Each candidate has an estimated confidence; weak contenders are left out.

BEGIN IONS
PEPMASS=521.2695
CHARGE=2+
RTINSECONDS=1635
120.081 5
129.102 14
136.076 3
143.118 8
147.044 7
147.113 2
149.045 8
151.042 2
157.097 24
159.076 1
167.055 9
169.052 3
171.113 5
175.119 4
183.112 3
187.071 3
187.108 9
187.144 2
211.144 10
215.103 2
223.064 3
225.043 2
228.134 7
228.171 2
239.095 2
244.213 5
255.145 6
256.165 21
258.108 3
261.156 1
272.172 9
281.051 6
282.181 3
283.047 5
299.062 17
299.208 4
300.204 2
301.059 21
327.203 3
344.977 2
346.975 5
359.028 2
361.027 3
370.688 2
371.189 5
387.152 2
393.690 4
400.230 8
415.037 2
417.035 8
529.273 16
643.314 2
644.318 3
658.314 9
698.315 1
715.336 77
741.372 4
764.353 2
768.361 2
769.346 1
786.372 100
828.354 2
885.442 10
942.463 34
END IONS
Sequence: VGVAGEEQPR (near certain)
PTMs: none
Error: -0.6 ppm
Intensity explained: 68%
Bond coverage: 9 of 9
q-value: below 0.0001
Neutral mass: 1040.524 Da
Ions assigned: 175.119 = y1 | 272.172 = y2 | 400.230 = y3 | 529.273 = y4 | 658.314 = y5 | 715.336 = y6 | 786.372 = y7 | 393.690 = y7(2+) | 885.442 = y8 | 942.463 = y9 | 157.097 = b2 | 256.165 = b3 | 327.203 = b4 | 255.145 = y2-NH3 | 698.315 = y6-NH3 | 768.361 = y7-H2O | 769.346 = y7-NH3 | 129.102 = a2 | 228.171 = a3 | 299.208 = a4 | 143.118 = int. VA-CO | 159.076 = int. GE-CO | 171.113 = int. VA | 187.071 = int. GE | 228.134 = int. GVA | 258.108 = int. EQ | 387.152 = int. EEQ

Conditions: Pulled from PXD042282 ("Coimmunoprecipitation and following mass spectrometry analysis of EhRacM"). The specimen is from Entamoeba histolytica HM-1:IMSS. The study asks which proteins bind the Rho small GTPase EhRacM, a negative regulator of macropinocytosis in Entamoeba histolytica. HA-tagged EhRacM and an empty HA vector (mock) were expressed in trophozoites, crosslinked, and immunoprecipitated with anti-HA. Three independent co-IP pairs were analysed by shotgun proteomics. Recorded for this sample: strain: HM-1:IMSS; material: trophozoites; genotype: empty vector (pEhEx-HA mock); treatment: DSP crosslinking; medium: BIS medium; extract: anti-HA co-immunoprecipitation eluate. Proteolysis was carried out with trypsin. MS/MS acquired on Orbitrap Fusion Lumos.